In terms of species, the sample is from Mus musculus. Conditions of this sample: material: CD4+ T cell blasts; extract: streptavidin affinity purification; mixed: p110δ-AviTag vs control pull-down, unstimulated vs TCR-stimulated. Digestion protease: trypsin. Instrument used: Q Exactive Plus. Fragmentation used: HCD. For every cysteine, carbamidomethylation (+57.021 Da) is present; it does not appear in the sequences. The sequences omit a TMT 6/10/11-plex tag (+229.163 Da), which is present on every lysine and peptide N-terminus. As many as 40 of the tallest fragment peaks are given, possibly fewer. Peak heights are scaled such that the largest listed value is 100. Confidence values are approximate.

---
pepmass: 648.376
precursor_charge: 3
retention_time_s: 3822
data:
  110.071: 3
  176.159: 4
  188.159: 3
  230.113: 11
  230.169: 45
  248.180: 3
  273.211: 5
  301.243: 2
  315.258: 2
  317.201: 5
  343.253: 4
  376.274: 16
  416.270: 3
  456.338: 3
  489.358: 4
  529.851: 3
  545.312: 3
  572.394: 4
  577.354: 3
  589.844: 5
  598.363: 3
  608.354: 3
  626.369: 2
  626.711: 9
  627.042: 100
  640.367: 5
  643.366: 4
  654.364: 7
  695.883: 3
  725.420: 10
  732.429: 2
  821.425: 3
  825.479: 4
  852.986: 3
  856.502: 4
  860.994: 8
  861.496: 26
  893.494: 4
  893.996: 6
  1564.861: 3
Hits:
* SVEM(diox)LKEM(ox)IK: 40%
* none of these: 60%
Measured neutral mass: 1942.106 Da
Marked peaks:
y1+	376.274
y2+	489.358
b1+	317.201
b2+	416.270
b3+	545.312
b5+	821.425
b6++	589.844
b7++	654.364
y3-CH4SO+	572.394
precursor-CH4SO+++	627.042
tag ion	230.169